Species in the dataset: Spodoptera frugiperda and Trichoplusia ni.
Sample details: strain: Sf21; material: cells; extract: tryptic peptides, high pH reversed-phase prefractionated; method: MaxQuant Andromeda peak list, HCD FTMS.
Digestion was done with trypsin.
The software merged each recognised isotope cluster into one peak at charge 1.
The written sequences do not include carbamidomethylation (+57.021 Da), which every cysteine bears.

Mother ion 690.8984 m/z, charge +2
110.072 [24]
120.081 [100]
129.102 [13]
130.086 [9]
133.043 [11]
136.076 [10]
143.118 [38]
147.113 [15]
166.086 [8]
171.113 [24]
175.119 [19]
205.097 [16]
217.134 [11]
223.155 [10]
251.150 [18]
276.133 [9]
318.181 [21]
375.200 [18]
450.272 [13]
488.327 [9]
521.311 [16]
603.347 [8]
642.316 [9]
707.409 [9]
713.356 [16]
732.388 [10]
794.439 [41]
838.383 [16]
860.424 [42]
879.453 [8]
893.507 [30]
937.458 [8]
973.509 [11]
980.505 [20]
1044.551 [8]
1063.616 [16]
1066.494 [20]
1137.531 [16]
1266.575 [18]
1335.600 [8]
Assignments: 120.081 imm F | 794.439 y8 | 143.118 a2 | 893.507 y9 | 171.113 b2 | 318.181 b3 | 375.200 b4 | 205.097 internal-FG | 1063.616 y11 | 521.311 y5 | 147.113 y1 | 129.102 y1-H2O | 450.272 y4 | 130.086 y1-NH3 | 707.409 y7 | 276.133 internal-AGF | 603.347 y6-NH3
Candidate: AVFGLVSSVAGFVK
Estimated probability: 99%
Lower-ranked matches: none found
PTMs: none
Chemical formula: C66H105N15O17
Calculated mass: 1379.7813 Da
Precursor error: +0.7 ppm
Share of listed intensity explained: 54%
Backbone bonds with an ion: 9 of 13
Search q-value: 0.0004
Stretches of unproven order: A1-V2, S8-V9, G11-V13